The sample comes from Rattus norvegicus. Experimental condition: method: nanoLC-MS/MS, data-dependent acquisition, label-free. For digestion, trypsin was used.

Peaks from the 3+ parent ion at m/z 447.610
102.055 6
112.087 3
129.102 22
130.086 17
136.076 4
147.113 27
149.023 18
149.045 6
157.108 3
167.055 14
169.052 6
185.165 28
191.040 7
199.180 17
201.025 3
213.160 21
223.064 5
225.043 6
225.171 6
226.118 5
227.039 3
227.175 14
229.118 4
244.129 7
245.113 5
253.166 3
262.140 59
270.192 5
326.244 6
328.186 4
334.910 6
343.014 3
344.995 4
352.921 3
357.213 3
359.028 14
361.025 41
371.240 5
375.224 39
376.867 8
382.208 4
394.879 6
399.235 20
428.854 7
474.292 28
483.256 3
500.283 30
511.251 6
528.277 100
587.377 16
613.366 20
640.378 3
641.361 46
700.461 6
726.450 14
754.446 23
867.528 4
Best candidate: RLEEILIVIDK, confident
Mods: none; Monoisotopic mass: 1339.8075 Da; Bond coverage: 9 of 10; Measured neutral mass: 1339.808 Da
Assigned peaks:
* 102.055 = Imm-E
* 112.087 = Imm-R-NH3
* 129.102 = y1-H2O
* 130.086 = y1-NH3
* 147.113 = y1
* 185.165 = int IV-CO
* 199.180 = int IL-CO
* 213.160 = int IV
* 227.175 = int IL
* 229.118 = int ID
* 244.129 = y2-H2O
* 245.113 = y2-NH3
* 253.166 = b2-NH3
* 262.140 = y2
* 270.192 = b2
* 326.244 = int LIV
* 328.186 = int VID
* 357.213 = y3-H2O
* 371.240 = a3
* 375.224 = y3
* 382.208 = b3-NH3
* 399.235 = b3
* 474.292 = y4
* 500.283 = a4
* 511.251 = b4-NH3
* 528.277 = b4
* 587.377 = y5
* 613.366 = a5
* 641.361 = b5
* 700.461 = y6
* 726.450 = a6
* 754.446 = b6
* 867.528 = b7